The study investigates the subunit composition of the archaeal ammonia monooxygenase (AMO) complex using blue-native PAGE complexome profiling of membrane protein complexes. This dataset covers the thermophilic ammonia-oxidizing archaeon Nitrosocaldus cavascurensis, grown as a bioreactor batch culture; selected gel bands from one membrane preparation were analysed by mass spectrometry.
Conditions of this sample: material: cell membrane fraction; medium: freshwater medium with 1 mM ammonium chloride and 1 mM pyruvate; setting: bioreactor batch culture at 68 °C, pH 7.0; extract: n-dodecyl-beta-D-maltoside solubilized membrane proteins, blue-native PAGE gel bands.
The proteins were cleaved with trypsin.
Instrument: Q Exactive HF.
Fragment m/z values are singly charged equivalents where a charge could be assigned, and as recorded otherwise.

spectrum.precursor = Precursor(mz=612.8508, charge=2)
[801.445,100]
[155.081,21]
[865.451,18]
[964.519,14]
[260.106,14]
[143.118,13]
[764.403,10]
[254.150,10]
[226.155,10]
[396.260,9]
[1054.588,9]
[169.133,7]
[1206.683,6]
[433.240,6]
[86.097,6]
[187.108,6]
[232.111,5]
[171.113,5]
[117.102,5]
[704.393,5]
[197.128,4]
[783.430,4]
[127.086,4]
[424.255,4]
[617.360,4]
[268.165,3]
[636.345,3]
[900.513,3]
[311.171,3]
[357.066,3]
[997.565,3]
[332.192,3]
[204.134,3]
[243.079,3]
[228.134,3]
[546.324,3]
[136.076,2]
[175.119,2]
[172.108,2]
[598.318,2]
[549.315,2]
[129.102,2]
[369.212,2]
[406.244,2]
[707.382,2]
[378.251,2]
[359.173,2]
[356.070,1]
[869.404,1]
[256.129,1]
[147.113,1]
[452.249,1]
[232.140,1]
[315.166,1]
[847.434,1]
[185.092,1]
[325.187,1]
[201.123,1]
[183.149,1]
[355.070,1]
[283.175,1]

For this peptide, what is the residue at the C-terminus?
Residue: lysine (K).

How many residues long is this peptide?
Length: 13 residues.

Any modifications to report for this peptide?
No, there is none to report.

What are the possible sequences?
GIGPVPSALTQGK, probability 0.99

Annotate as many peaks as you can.
86.097  immonium L/I
127.086  internal GP-28
129.102  y1-18
143.118  a2
147.113  y1
155.081  internal GP
169.133  internal PV-28
171.113  b2
185.092  internal PS
187.108  y2-17
197.128  internal PV
204.134  y2
228.134  b3
254.150  internal GPV
256.129  internal PSA
268.165  internal IGP
315.166  y3-17
325.187  b4
332.192  y3
369.212  internal PSAL
396.260  a5
406.244  b5-18
424.255  b5
433.240  y4
452.249  internal PVPSA
546.324  y5
598.318  internal PSALTQ
617.360  y6
704.393  y7
783.430  y8-18
801.445  y8
900.513  y9
997.565  y10
1054.588  y11

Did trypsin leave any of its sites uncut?
No, none.

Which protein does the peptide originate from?
Putative radical SAM domain protein (NCAV_0861, A0A2K5AQV2), residues 108 to 120.

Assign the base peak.
Identity of m/z 801.445: y8 - the last 8 residues (PSALTQGK), charge 1+.

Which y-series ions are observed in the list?
y1, y2, y3, y4, y5, y6, y7, y8, y9, y10 and y11.